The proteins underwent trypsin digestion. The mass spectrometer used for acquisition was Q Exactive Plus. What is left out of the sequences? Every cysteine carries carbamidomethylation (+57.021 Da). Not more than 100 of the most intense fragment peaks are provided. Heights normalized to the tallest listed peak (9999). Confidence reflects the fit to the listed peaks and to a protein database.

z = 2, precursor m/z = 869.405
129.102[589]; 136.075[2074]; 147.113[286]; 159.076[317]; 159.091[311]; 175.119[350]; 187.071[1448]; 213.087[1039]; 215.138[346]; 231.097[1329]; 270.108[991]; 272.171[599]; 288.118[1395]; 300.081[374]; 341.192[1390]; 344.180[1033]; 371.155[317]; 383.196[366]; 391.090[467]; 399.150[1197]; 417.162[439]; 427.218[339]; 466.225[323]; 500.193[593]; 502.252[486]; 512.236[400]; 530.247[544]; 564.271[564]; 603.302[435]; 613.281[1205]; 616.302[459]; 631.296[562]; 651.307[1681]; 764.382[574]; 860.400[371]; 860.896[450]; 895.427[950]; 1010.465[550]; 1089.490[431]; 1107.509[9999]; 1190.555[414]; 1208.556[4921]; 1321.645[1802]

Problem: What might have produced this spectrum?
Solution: GETELTPDMISSGSWK
Posterior probability: 99%

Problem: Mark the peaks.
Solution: 1107.509 -> y10, 1208.556 -> y11, 1321.645 -> y12, 651.307 -> y6, 187.071 -> b2, 288.118 -> b3, 231.097 -> int(ET), 613.281 -> b6-H2O, 399.150 -> b4-H2O, 213.087 -> int(PD), 344.180 -> int(TEL), 270.108 -> b3-H2O, 895.427 -> y8, 129.102 -> y1-H2O, 764.382 -> y7, 564.271 -> y5, 631.296 -> b6, 1010.465 -> y9, 530.247 -> b5, 502.252 -> a5, 860.896 -> precursor-NH3(2+), 417.162 -> b4, 1089.490 -> y10-H2O, 1190.555 -> y11-H2O, 512.236 -> b5-H2O, 860.400 -> precursor-H2O(2+), 215.138 -> int(LT), 427.218 -> int(LTPD), 159.076 -> a2, 159.091 -> imm. W, 147.113 -> y1